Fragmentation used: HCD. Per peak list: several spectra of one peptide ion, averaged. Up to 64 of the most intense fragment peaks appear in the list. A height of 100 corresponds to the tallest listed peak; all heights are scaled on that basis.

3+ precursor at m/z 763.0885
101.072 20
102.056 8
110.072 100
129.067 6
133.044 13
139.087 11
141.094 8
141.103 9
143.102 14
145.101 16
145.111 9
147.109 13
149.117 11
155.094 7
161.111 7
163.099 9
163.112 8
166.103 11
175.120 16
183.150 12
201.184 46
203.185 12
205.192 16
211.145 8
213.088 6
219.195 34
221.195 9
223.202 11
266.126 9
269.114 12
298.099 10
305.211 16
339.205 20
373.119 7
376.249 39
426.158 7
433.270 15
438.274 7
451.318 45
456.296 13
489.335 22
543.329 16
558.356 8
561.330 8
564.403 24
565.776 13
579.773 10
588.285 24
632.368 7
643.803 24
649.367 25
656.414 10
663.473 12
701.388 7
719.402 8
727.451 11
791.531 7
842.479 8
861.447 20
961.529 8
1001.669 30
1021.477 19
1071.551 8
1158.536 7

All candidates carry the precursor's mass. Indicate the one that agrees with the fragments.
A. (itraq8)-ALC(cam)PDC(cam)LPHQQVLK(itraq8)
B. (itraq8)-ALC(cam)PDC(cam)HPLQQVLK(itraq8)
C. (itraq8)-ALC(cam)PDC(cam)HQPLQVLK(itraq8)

C.

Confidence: 99%
Ions assigned: Q immonium at 101.072, H immonium at 110.072, C(cam) immonium at 133.044, intact tag at 305.211, int(QPL) at 339.205, int(C(cam)PD) at 373.119, b1 at 376.249, int(C(cam)HQ) at 426.158, int(PLQV) at 438.274, y1 at 451.318, b2 at 489.335, y2 at 564.403, b7++ at 579.773, b8++ at 643.803, b3 at 649.367, y3 at 663.473, y4 at 791.531, b5 at 861.447, y6 at 1001.669, b6 at 1021.477, b7 at 1158.536